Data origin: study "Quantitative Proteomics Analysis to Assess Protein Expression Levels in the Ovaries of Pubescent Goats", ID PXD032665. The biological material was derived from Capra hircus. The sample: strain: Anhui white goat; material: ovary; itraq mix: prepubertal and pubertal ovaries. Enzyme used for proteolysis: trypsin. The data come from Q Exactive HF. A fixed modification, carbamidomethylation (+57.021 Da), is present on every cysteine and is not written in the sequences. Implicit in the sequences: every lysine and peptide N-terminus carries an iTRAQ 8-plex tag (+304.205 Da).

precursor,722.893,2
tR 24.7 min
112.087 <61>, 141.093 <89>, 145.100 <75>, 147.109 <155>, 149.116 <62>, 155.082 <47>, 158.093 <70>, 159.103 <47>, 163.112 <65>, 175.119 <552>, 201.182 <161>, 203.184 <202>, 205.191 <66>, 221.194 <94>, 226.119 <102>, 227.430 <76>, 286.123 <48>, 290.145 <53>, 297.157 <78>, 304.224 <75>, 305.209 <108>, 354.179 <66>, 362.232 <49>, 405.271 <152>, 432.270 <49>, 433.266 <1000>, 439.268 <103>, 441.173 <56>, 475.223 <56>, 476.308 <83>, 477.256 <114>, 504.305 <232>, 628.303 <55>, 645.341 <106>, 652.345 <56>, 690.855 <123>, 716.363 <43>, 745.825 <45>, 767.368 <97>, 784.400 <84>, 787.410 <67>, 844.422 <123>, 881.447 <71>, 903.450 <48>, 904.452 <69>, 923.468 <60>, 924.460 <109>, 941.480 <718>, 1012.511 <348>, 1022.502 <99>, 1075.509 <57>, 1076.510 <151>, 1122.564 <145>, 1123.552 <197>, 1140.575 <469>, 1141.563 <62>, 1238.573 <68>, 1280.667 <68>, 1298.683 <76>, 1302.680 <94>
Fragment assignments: {"y1 +R": 175.119, "y2 +D": 290.145, "y4 +GQ": 475.223, "y6 +GL": 645.341, "y7 +A": 716.363, "y8 +A": 787.410, "y9 +G": 844.422, "y10 +P": 941.480, "y11 +A": 1012.511, "b1 +Q": 433.266, "b2 +A": 504.305, "y1-NH3": 158.093, "y6-NH3": 628.303, "y10-H2O": 923.468, "y10-NH3": 924.460, "a1": 405.271, "a2": 476.308, "internal PG": 155.082, "internal APG": 226.119, "imm(R-NH3)": 112.087, "whole tag": 305.209}
Candidate: QAPGAAGLGQDR
Confidence: secure
Modified residues: only the fixed ones; Molecular formula: C53[13C]7H101N20[15N]O20; Calculated mass: 1443.7737 Da; Share of listed intensity explained: 52%; Backbone bonds with an ion: 9 of 11; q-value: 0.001